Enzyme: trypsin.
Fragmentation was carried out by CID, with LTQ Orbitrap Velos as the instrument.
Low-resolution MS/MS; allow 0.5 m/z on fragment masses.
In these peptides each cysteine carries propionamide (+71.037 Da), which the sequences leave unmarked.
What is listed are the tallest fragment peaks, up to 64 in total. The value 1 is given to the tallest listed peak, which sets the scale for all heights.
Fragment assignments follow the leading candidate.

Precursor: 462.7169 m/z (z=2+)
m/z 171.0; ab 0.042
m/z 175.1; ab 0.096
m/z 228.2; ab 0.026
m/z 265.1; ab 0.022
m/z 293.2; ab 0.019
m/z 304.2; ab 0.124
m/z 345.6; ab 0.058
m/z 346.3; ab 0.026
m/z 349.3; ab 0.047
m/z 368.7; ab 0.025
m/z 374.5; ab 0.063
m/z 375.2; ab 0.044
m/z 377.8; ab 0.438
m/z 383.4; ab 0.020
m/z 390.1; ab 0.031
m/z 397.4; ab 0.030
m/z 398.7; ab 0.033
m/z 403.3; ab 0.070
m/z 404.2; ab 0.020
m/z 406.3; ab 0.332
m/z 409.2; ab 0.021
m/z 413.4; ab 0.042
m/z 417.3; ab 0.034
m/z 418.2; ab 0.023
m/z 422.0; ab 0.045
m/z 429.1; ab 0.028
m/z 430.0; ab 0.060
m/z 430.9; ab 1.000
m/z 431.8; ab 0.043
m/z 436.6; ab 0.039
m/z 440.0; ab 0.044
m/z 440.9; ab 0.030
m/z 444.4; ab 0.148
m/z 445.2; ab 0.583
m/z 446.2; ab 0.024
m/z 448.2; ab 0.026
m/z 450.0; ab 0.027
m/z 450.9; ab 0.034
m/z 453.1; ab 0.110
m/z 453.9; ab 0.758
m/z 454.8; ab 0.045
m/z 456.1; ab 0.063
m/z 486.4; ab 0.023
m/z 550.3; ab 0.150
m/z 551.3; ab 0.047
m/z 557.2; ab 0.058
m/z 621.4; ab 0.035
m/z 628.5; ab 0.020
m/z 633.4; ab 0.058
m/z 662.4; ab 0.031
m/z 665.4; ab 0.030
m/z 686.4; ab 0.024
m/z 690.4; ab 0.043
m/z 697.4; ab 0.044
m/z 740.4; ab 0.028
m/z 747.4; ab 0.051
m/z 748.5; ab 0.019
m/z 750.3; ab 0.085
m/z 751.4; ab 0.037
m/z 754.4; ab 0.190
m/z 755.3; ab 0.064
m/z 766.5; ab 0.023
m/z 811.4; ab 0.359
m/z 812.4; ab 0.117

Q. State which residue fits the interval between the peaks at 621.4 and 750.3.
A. It works out to 128.9, which fits glutamate (E) (residue mass 129.0).

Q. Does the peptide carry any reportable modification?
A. Yes, the peptide bears oxidation on M4 and oxidation on M5.

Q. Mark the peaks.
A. 175.1 = y1+ +R; 304.2 = y2+ +E; 403.3 = y3+ +V; 550.3 = y4+ +M[+15.9949]; 754.4 = y6+ +GM[+15.9949]; 377.8 = y6++; 811.4 = y7+ +G; 406.3 = y7++; 171.0 = b2+ +LG; 228.2 = b3+ +G; 375.2 = b4+ +M[+15.9949]; 621.4 = b6+ +M[+15.9949]V; 750.3 = b7+ +E; 453.9 = p-H2O++; 404.2 = y3+ iso1; 551.3 = y4+ iso1; 751.4 = b7+ iso1; 755.3 = y6+ iso1; 812.4 = y7+ iso1

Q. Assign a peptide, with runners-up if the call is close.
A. LGGM[+15.9949]M[+15.9949]VER
Match probability: 99%
Other possibilities: none

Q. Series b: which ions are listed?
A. b2, b3, b4, b6 and b7.

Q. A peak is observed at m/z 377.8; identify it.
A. m/z 377.8 is assigned as y6++, that is, the last 6 residues (GMMVER), charge 2+.

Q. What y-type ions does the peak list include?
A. y1, y2, y3, y4, y6 and y7.

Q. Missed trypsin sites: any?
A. No.